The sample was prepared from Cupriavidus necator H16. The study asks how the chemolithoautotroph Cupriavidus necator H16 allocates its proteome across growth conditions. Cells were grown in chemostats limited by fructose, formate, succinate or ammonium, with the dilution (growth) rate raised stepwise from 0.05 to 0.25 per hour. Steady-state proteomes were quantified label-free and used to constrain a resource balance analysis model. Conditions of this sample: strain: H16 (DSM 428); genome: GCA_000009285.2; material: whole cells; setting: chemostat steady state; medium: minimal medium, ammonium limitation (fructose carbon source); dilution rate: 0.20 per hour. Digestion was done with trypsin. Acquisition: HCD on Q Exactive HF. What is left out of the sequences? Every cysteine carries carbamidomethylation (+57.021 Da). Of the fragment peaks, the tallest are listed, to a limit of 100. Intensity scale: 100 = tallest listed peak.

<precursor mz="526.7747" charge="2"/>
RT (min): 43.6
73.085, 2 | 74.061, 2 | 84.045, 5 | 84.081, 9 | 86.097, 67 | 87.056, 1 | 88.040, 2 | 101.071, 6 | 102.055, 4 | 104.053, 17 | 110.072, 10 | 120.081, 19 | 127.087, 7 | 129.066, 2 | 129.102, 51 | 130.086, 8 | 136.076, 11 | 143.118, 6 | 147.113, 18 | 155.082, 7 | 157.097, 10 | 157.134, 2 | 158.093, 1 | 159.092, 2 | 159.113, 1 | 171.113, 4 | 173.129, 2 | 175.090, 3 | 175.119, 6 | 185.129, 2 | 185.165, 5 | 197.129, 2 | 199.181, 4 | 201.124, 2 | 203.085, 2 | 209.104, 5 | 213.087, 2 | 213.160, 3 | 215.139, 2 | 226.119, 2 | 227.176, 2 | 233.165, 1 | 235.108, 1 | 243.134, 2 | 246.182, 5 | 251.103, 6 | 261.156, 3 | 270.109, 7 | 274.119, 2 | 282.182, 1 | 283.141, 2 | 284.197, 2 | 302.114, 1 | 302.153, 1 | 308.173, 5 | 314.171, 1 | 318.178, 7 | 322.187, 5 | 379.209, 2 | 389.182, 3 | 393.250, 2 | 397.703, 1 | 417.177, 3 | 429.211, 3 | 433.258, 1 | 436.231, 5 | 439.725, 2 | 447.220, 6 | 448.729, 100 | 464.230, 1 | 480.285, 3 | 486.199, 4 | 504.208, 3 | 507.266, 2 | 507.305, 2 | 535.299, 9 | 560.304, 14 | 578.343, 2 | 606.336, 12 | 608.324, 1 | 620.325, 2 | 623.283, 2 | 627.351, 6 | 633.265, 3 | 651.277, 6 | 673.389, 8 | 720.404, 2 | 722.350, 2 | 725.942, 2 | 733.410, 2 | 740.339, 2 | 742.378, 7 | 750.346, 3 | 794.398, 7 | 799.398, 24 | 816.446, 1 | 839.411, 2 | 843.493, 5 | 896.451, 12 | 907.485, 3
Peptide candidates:
- GVPGDFSFVK - 0.99
Chemical formula: C50H73N11O14 | Monoisotopic mass: 1051.5338 Da | Precursor error: +1.0 ppm | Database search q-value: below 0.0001 | Protein: Aminotransferase (tyrB1, Q0KCH9) | Protein's organism: Cupriavidus necator | Stretches of unproven order: G1-V2
Annotated peaks:
84.081	K-NH3 immonium
88.040	D immonium
120.081	F immonium
127.087	int PG-CO
129.102	a2
130.086	y1-NH3
147.113	y1
155.082	int PG
157.097	b2
197.129	int VP
235.108	int FS
246.182	y2
270.109	int PGD
393.250	y3
417.177	int PGDF
439.725	y8-H2O^2+
448.729	y8^2+
480.285	y4
504.208	int PGDFS
627.351	y5
651.277	int PGDFSF
742.378	y6
799.398	y7
896.451	y8
Probably co-isolated: AHVAGVAMGLILEGNK/3 at m/z 527.29, with b2 209.104, y2 261.156, b3 308.173, y3 318.178, b4 379.209, b5 436.231, y4 447.220, b6 535.299, y5 560.304, b7 606.336, y6 673.389, b9 794.398, y8 843.493, b10 907.485